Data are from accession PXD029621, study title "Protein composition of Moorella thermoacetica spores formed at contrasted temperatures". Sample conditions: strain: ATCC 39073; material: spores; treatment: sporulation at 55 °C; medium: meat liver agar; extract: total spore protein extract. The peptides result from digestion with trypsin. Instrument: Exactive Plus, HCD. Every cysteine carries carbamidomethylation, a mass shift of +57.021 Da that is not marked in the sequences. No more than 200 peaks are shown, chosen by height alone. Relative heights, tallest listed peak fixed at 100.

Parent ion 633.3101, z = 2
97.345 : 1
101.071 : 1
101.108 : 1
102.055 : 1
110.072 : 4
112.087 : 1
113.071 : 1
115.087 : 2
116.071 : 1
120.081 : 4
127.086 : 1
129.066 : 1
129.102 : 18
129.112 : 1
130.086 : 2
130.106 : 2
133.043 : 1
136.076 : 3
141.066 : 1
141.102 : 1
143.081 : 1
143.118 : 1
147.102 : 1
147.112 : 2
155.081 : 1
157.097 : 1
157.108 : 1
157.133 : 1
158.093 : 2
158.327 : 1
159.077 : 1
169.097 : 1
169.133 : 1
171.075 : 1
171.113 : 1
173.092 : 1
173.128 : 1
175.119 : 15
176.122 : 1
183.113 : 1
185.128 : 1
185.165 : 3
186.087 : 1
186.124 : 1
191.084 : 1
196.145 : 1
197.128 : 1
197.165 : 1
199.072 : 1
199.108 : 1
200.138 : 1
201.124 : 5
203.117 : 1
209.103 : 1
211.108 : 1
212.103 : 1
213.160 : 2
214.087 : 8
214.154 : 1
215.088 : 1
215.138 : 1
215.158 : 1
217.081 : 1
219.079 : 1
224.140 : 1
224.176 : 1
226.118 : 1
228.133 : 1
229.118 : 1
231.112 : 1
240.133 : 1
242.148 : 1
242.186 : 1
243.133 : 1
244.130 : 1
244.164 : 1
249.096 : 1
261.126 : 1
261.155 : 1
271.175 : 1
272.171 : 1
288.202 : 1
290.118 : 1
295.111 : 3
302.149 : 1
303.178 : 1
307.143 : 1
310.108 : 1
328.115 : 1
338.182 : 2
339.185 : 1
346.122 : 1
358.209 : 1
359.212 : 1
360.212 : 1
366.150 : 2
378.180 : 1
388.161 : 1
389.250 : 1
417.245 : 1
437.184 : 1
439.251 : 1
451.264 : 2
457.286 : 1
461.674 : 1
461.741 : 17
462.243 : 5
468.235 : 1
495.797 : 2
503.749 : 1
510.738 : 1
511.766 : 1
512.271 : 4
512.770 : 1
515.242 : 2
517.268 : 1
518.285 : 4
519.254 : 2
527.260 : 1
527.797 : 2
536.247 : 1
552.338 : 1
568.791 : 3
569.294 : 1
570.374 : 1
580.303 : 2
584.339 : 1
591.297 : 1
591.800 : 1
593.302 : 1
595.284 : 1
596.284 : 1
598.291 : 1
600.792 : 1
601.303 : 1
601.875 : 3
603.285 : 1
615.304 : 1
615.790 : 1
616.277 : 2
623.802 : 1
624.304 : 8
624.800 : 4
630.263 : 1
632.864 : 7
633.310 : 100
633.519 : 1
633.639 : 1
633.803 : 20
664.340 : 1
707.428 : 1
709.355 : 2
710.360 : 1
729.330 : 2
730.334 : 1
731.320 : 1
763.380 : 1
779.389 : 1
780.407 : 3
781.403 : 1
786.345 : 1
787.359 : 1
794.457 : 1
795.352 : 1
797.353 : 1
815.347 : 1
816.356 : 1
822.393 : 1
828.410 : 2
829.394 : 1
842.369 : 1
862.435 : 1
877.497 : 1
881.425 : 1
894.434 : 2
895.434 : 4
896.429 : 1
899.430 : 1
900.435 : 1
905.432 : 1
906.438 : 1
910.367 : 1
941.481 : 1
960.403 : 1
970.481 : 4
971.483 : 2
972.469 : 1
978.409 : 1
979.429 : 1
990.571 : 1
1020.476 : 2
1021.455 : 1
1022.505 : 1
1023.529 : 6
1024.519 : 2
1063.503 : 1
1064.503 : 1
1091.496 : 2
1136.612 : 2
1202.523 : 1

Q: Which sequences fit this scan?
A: {"EVDGREEYIR": 0.99}

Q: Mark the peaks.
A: 633.310 is p²⁺; 461.741 is y_7²⁺; 175.119 is y_1; 624.304 is p-H2O²⁺; 462.243 is y_7²⁺ isotope; 201.124 is a_2; 624.800 is p-H2O²⁺ isotope; 136.076 is Y immonium; 568.791 is y_9²⁺; 709.355 is y_5; 1020.476 is y_8-NH3; 158.093 is y_1-NH3; 1091.496 is b_9; 580.303 is y_4; 519.254 is y_8²⁺; 451.264 is y_3; 102.055 is a_1; 112.087 is R-NH3 immonium; 815.347 is b_7; 978.409 is b_8; 288.202 is y_2; 271.175 is y_2-NH3; 1063.503 is a_9; 797.353 is b_7-H2O; 905.432 is y_7-NH3; 569.294 is y_9²⁺ isotope; 510.738 is y_8-NH3²⁺; 211.108 is b_2-H2O; 960.403 is b_8-H2O; 176.122 is y_1 isotope; 229.118 is b_2; 787.359 is a_7; 816.356 is b_7 isotope; 157.108 is y_1-H2O; 906.438 is y_7-NH3 isotope; 1064.503 is a_9 isotope; 129.112 is R immonium; 710.360 is y_5 isotope
Probably mixed in: VILM(ox)SHLGRPK, charge 2, m/z 633.87; its peaks: 147.112 is y_1; 213.160 is b_2; 244.164 is y_2; 457.286 is y_4; 570.374 is y_5; 707.428 is y_6; 794.457 is y_7